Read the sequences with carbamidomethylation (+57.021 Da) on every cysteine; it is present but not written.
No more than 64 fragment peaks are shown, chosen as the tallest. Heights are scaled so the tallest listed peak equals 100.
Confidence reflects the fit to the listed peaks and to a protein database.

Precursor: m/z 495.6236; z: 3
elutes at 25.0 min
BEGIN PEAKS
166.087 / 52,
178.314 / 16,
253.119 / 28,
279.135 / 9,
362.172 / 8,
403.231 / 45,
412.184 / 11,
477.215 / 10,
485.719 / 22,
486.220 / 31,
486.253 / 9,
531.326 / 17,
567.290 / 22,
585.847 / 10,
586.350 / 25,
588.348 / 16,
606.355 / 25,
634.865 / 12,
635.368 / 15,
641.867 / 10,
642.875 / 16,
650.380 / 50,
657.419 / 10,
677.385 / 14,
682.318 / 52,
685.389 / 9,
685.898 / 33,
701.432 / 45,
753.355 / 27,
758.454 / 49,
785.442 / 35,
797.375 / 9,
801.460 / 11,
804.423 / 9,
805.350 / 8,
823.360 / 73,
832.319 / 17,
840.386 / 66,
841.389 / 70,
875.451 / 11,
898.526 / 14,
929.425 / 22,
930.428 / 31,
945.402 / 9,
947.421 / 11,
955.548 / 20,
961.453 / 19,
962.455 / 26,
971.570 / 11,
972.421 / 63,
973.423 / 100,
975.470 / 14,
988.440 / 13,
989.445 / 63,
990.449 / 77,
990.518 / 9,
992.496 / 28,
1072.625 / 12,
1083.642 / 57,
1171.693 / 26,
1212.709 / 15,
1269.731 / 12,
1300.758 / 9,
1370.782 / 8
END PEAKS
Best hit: VTGAGKGIGRGTVQAL [almost certain]
Elemental formula: C63H113N21O20
Calculated monoisotopic mass: 1483.8471 Da
Error: +1.3 ppm
Intensity explained: 36%
Backbone bonds with an ion: 12 of 15
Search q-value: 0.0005
Source protein: L-xylulose reductase (DCXR, Q7Z4W1)
Protein positions: 12-27
Species: Homo sapiens
Stretches of unproven order: A4-G5, R10-T12
Peak assignments: 801.460 -> y8, 971.570 -> y10, 642.875 -> y14^2+, 785.442 -> z8, 898.526 -> z9, 955.548 -> z10, 1083.642 -> z11, 606.355 -> z13^2+, 634.865 -> z14^2+, 685.389 -> z15^2+, 641.867 -> b14^2+, 677.385 -> b15^2+, 403.231 -> c5, 531.326 -> c6, 588.348 -> c7, 701.432 -> c8, 758.454 -> c9, 1072.625 -> c12, 1171.693 -> c13, 586.350 -> c13^2+, 650.380 -> c14^2+, 1370.782 -> c15, 685.898 -> c15^2+, 1212.709 -> z13+1, 1269.731 -> z14+1, 635.368 -> z14^2+ 13C

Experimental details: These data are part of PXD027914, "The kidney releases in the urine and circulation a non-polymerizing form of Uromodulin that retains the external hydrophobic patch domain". The sample material stems from Homo sapiens. Enzymatic digestion was performed using chymotrypsin. Method used for fragmentation: EThcD.